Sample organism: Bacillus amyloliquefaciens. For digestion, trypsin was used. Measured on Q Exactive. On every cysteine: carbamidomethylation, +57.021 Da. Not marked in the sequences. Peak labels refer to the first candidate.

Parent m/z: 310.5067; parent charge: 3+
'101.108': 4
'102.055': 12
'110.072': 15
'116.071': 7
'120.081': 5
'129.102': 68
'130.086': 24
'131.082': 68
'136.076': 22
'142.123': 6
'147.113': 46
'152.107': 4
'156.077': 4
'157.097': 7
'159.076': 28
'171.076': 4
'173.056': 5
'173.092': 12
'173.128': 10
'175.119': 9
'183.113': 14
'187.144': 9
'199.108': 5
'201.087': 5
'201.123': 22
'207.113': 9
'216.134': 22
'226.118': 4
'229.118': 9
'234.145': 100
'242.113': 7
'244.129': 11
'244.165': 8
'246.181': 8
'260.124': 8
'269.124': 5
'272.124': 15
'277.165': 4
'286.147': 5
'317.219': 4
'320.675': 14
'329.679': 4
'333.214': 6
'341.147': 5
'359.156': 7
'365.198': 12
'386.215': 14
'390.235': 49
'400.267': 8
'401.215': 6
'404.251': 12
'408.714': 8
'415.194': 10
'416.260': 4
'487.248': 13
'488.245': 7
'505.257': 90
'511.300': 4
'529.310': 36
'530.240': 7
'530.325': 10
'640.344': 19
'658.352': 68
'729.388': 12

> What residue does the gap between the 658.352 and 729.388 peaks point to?
The interval measures 71.036 and matches alanine (A), residue mass 71.037.

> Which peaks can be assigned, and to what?
y(1) = 147.11, y(2) = 244.17, y(3) = 400.27, y(4) = 529.31, y(5) = 658.35, y(5)++ = 329.68, y(6) = 729.39, y(6)++ = 365.20, y(7)++ = 408.71, b(2) = 201.12, y(1)-H2O = 129.10, y(1)-NH3 = 130.09, y(4)-H2O = 511.30, y(5)-H2O = 640.34, y(5)-H2O++ = 320.68, b(2)-H2O = 183.11, a(2) = 173.13, int(EER) = 415.19, imm(K) = 101.11, imm(E) = 102.06

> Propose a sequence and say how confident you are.
LSAEERPK [99%]